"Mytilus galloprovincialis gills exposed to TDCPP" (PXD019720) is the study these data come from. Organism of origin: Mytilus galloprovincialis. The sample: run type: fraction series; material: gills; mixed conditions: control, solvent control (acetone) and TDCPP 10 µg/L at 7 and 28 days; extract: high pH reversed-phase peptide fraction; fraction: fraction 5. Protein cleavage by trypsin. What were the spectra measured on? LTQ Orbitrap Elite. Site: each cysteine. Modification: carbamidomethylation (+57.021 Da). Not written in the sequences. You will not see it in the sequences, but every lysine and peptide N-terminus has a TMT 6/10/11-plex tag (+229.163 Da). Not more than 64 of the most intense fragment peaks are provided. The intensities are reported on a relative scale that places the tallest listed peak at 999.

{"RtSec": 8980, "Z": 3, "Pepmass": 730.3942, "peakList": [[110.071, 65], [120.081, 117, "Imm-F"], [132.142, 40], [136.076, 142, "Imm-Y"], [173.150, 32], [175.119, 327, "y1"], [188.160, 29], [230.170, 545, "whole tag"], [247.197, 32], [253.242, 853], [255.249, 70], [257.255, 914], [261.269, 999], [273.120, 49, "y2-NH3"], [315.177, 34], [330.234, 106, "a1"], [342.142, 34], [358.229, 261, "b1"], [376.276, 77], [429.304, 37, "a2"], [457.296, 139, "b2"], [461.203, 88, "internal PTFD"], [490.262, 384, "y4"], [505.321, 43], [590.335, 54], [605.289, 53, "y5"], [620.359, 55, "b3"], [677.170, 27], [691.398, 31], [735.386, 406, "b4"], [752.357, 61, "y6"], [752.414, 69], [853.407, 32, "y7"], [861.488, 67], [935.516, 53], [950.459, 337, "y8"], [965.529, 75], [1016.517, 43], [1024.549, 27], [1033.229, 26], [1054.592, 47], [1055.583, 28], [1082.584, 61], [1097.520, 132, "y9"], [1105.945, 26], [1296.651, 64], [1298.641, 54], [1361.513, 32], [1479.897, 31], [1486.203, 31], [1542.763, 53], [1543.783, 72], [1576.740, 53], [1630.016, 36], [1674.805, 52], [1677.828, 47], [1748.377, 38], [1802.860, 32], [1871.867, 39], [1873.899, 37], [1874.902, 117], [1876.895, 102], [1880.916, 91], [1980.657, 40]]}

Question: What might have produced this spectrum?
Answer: QVYDKFPTFDLSDR [0.99]

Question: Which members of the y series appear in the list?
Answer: y1, y4, y5, y6, y7, y8 and y9.